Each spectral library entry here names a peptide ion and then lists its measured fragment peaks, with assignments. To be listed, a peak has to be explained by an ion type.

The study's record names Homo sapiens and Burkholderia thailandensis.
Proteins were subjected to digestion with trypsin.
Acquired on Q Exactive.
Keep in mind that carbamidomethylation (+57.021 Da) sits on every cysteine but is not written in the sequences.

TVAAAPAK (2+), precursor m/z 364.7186
115.087 2 int(AA-CO)
129.102 11 y1-H2O
130.087 3 y1-NH3
141.102 3 int(AP-CO)
143.081 4 int(AA)
143.118 1 int(VA-CO)
147.113 8 y1
169.097 6 int(AP)
171.113 2 int(VA)
173.129 100 a2
183.113 1 b2-H2O
200.139 1 y2-H2O
201.123 18 b2
214.119 2 int(AAA)
218.150 4 y2
240.135 3 int(AAP)
297.193 4 y3-H2O
311.172 3 int(AAAP)
315.203 44 y3
386.240 10 y4
457.279 7 y5
528.314 48 y6
627.381 2 y7
Match confidence: 0.99

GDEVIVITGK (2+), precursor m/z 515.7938
102.055 30 immonium E
129.102 17 y1-H2O
130.086 8 y1-NH3
145.061 24 a2
147.113 16 y1
173.056 77 b2
185.165 13 int(VI-CO)
186.124 5 y2-H2O
187.144 5 int(IT-CO)
201.123 10 int(EV-CO)
204.134 24 y2
213.160 22 int(VI)
215.139 6 int(IT)
229.118 15 int(EV)
245.077 7 int(DE)
274.103 5 a3
284.088 8 b3-H2O
287.173 5 y3-H2O
302.098 74 b3
305.182 70 y3
312.228 6 int(VIV)
314.207 4 int(VIT)
315.712 3 y6^2
324.192 5 int(EVI-H2O)
326.244 4 int(IVI)
342.203 3 int(EVI)
373.172 11 a4
383.156 7 b4-H2O
400.257 4 y4-H2O
401.167 20 b4
418.266 49 y4
427.290 4 int(IVIT)
506.790 4 precursor-H2O^2
630.418 100 y6
729.487 32 y7
840.517 3 y8-H2O
858.529 10 y8
Match confidence: 0.99

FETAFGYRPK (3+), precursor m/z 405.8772
102.055 3 immonium E
120.081 100 immonium F
129.102 3 y1-H2O
136.076 4 immonium Y
145.097 14 int(TA-CO)
173.092 8 int(TA)
191.117 3 int(AF-CO)
203.103 2 int(ET-CO)
205.098 1 int(FG)
213.087 4 int(ET-H2O)
219.113 2 int(AF)
231.096 1 int(ET)
244.165 3 y2
249.123 18 a2
277.119 5 b2
310.678 2 y5^2
360.156 2 b3-H2O
377.193 3 int(GYR)
384.213 8 y6^2
400.268 2 y3
419.733 3 y7^2
431.193 2 b4-H2O
470.259 3 y8^2
524.262 2 int(FGYR)
525.774 3 y9-H2O^2
534.780 2 y9^2
563.331 4 y4
603.327 2 y5-NH3
620.351 24 y5
767.419 20 y6
838.452 6 y7
Match confidence: 0.99

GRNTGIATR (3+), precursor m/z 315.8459
112.087 3 immonium R-NH3
141.066 13 int(TG-H2O)
145.098 3 int(AT-CO)
158.092 9 y1-NH3
159.077 18 int(TG)
173.092 6 int(AT)
174.106 4 y3^2
175.119 36 y1
197.103 8 b2-NH3
206.109 4 b4-H2O^2
214.130 5 b2
234.620 5 b5-H2O^2
243.625 3 b5^2
259.140 6 y2-NH3
276.167 22 y2
328.174 7 b3
329.195 5 y3-H2O
330.175 5 y3-NH3
347.204 100 y3
401.226 3 a4
429.220 4 b4
458.247 11 a5
460.289 17 y4
468.232 4 b5-H2O
469.221 4 b5-NH3
486.242 60 b5
517.313 5 y5
571.334 7 a6
599.326 4 b6
Match confidence: 0.99

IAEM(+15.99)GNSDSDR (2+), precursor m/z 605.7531
157.133 54 a2
173.093 11 int(AE-CO)
175.119 35 y1
185.129 55 b2
201.088 10 int(AE)
259.076 19 int(EM(+15.99)-H2O)
277.084 12 int(EM(+15.99))
314.171 23 b3
377.178 26 y3
449.174 22 y8^2
492.204 21 y4
513.690 9 y9^2
517.212 12 y10-CH4SO^2
540.705 7 y10-NH3^2
549.206 10 y10^2
579.237 36 y5
693.281 19 y6
750.303 100 y7
897.337 34 y8
1026.392 32 y9
1097.409 25 y10
Match confidence: 0.99